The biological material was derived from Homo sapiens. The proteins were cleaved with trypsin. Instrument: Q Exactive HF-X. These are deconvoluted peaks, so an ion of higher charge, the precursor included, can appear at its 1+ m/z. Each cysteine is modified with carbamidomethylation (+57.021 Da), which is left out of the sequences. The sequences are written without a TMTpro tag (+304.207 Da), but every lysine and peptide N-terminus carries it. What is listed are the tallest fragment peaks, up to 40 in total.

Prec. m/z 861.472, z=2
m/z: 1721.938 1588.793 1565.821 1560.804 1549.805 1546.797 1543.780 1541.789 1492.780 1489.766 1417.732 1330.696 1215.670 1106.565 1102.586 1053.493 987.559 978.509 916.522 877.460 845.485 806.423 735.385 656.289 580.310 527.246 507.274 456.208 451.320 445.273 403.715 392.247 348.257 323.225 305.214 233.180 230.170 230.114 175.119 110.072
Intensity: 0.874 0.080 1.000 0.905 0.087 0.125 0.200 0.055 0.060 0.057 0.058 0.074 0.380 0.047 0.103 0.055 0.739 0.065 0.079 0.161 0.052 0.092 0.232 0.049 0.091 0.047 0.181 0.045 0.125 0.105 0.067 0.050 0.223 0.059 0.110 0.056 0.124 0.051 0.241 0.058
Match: SDLDAATQQLLSR - 99%
Modifications: only the fixed ones
Molecular formula: C66[13C]7H125N19[15N]2O26
Calculated monoisotopic mass: 1720.9280 Da
Matched intensity: 48%
Cleavages seen: 9 of 12
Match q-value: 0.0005
Protein match: ATP synthase F(1) complex subunit alpha, mitochondrial (ATP5F1A, P25705)
Species: Homo sapiens
Cleavage: one end was not made by the enzyme
Marked peaks: y1 (175.119), intact tag (305.214), b1 (392.247), b2 (507.274), b4 (735.385), b5 (806.423), y7 (845.485), b6 (877.460), y8 (916.522), b7 (978.509), y9 (987.559), y10 (1102.586), b8 (1106.565), y11 (1215.670), y12 (1330.696), parent (1721.938)